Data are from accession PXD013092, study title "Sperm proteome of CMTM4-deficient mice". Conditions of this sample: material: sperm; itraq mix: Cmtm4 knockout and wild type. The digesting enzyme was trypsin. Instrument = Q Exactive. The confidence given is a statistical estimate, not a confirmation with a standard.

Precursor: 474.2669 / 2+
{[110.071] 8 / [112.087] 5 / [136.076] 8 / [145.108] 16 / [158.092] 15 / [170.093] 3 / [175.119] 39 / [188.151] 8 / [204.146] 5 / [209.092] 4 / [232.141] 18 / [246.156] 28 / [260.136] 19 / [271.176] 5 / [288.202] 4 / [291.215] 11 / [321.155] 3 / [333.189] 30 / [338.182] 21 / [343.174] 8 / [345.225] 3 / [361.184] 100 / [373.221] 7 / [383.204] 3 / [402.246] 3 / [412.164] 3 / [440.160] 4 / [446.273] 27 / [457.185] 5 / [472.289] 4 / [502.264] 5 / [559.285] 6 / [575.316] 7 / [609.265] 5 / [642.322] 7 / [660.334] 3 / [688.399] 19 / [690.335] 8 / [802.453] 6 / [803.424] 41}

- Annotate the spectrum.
    175.119 y1
  288.202 y2
  446.273 y4
  575.316 y5
  688.399 y6
  260.136 b1
  373.221 b2
  502.264 b3
  559.285 b4
  660.334 b5
  158.092 y1-17
  271.176 y2-17
  642.322 b5-18
  232.141 a1
  345.225 a2
  112.087 imm(R-17)
  145.108 intact tag

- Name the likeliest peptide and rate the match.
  {"(itraq4)-DLEGTIR": "firm"}

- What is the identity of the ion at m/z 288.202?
  m/z 288.202 is assigned as y2, that is, the last 2 residues (IR), charge 1+.